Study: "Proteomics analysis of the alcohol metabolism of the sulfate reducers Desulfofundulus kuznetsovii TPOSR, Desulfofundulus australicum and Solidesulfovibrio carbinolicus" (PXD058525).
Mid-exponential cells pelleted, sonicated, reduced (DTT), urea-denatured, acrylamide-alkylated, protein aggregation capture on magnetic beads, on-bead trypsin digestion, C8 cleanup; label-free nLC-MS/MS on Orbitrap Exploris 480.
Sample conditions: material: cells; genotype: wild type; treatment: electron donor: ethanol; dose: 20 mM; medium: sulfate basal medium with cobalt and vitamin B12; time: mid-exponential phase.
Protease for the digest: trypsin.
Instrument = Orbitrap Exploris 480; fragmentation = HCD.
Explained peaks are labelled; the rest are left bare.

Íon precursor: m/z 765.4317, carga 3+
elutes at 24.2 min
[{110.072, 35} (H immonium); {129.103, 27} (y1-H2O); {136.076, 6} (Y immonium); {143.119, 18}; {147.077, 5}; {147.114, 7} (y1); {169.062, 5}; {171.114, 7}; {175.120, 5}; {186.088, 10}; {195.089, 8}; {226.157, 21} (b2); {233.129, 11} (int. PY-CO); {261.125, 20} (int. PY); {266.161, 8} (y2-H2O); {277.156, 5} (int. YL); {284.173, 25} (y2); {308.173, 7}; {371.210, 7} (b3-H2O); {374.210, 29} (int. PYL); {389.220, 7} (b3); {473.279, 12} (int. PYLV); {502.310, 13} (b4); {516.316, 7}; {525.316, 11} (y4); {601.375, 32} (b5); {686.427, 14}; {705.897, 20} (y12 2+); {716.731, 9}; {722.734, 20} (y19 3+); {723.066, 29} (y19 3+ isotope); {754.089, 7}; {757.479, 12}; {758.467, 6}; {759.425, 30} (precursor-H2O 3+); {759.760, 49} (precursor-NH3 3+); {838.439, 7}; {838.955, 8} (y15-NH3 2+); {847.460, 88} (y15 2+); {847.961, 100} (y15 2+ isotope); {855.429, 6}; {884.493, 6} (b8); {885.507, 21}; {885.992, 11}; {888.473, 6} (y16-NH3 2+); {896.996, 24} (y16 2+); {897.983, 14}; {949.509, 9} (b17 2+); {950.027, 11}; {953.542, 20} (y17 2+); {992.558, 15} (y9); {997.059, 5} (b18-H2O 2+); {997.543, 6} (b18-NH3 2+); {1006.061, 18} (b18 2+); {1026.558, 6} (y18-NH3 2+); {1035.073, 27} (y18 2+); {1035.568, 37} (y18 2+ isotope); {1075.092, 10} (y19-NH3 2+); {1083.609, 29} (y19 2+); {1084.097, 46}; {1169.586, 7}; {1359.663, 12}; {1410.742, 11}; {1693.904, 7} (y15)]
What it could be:
1) KPYLVPADVYRPAAIDQLHK (99%)
Elemental formula: C107H168N28O28
Precursor mass error: +6.5 ppm
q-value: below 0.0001
Protein: Signal recognition particle protein (ffh, A0A4P6HYX9)